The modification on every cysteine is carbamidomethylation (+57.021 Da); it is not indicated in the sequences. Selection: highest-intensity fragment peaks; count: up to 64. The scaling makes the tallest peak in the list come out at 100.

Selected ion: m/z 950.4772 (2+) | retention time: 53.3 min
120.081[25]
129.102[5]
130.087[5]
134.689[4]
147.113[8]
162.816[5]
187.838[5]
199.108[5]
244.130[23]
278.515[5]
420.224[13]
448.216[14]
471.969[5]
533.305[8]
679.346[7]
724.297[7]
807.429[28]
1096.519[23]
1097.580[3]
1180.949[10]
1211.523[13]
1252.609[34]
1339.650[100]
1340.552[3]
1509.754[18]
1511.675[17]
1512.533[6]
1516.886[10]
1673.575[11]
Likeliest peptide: SGVFGISGVSSDFRDIEK
Probability: 90%
Alternatives: none found
Modified residues: none | Monoisotopic mass: 1898.9374 Da | Error: +1.3 ppm | Share of listed intensity explained: 71%
Peak identities:
mz,ion
120.081,imm(F)
129.102,y1-H2O+
130.087,y1-NH3+
147.113,y1+
244.130,b3+
420.224,a5+
448.216,b5+
807.429,y6+
1096.519,y9+
1252.609,y11+
1339.650,y12+
1509.754,y14+

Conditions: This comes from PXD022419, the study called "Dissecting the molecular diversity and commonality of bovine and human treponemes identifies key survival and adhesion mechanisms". Sample conditions: organism: Treponema pedis; material: cell pellet. Proteins were subjected to digestion with trypsin. Source instrument: Q Exactive.